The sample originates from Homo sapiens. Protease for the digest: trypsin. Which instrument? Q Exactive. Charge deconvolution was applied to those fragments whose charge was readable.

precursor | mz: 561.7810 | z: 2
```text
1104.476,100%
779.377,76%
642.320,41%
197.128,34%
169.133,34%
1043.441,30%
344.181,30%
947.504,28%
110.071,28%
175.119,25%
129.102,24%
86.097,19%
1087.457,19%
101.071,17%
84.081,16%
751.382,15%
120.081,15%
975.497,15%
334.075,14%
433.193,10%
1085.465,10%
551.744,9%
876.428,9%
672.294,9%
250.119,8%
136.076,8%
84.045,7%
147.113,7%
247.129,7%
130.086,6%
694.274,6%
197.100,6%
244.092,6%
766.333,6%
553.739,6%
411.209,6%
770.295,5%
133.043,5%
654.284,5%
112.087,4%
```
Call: RLEAGDHPVE
Match confidence: moderate
Marked peaks:
779.377  b7+
642.320  b6+
344.181  y3+
947.504  a9+
110.071  immonium H
86.097  immonium L/I
751.382  a7+
975.497  b9+
876.428  b8+
84.045  immonium E-H2O
247.129  y2+
244.092  internal AGD
112.087  immonium R-NH3